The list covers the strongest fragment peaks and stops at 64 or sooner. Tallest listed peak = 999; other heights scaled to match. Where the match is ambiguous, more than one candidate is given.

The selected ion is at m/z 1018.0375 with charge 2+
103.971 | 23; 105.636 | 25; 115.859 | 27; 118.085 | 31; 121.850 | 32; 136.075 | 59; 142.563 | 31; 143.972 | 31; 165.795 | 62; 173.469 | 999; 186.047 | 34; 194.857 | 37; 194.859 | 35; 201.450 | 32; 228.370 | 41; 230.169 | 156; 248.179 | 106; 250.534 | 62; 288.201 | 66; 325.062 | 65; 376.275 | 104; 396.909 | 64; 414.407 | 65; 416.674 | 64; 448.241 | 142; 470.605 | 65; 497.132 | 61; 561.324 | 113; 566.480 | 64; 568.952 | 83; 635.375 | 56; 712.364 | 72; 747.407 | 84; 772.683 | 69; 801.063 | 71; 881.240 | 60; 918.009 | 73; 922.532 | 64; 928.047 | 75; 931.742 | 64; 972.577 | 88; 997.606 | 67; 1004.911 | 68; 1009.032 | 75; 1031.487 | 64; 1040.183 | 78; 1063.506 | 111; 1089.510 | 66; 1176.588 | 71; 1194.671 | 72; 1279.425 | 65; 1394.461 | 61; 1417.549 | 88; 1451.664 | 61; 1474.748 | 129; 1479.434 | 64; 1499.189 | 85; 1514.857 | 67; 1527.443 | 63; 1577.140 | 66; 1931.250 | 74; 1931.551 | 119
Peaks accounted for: 230.169 [intact tag]; 288.201 [y2]; 448.241 [b2]; 561.324 [b3]; 747.407 [b4]; 972.577 [y8]; 1009.032 [precursor-H2O^2+]; 1063.506 [b7]; 1176.588 [b8]; 1474.748 [y12]
What it could be:
1. (tmt)-SMIWNSDLVETLELR (90%)
Chemical formula: C87[13C]4H148N21[15N]O28S
Precursor mass error: -2.7 ppm
Matched intensity: 20%
Bond coverage: 6 of 14
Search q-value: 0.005
Taxon: Chaetomium thermophilum
Precursor neutral mass: 2034.060 Da
Order not shown by the fragments: S1-M2, N5-D7, V9-E13, L14-R15

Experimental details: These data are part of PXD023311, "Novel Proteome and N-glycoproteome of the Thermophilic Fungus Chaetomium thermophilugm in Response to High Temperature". This sample is of Thermochaetoides thermophila origin. Conditions of this sample: strain: CGMCC 3.17990; material: mycelium; medium: CCM medium; time: 3 days growth; temperature: 30, 50 and 55 °C mixed in one TMT set; fraction: 4. Peptides were generated by digestion with trypsin. Spectra were acquired by HCD fragmentation; the instrument was Q Exactive Plus.